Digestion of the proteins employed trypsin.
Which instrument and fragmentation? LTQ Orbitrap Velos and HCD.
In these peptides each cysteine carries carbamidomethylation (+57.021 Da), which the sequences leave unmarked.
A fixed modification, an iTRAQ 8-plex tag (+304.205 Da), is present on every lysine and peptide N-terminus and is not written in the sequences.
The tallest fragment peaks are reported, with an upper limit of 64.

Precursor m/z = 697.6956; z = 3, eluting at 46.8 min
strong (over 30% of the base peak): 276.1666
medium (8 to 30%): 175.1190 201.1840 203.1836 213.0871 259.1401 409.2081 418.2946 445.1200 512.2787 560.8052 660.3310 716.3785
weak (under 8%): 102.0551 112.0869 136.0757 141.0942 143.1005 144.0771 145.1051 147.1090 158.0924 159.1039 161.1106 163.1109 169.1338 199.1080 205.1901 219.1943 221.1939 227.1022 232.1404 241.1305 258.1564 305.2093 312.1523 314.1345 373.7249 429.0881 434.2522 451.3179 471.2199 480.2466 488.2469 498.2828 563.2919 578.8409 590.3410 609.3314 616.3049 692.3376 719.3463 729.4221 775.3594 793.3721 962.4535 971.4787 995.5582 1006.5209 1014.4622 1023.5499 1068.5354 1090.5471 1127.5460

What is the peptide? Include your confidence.
LGDRYNPPVDATPDTR
Certainty: near certain, 99%

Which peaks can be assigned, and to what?
mz,ion
175.1190,y1+
276.1666,y2+
488.2469,y4+
660.3310,y6+
775.3594,y7+
971.4787,y9+
1068.5354,y10+
418.2946,b1+
590.3410,b3+
373.7249,b4++
1023.5499,b6+
512.2787,b6++
560.8052,b7++
609.3314,b8++
716.3785,b10++
158.0924,y1-NH3+
258.1564,y2-H2O+
259.1401,y2-NH3+
471.2199,y4-NH3+
729.4221,b4-NH3+
1006.5209,b6-NH3+
995.5582,a6+
199.1080,TP internal
213.0871,PD internal
312.1523,PVD internal
314.1345,TPD internal
409.2081,PPVD internal
480.2466,PPVDA internal
112.0869,Imm-R-NH3
136.0757,Imm-Y
305.2093,tag ion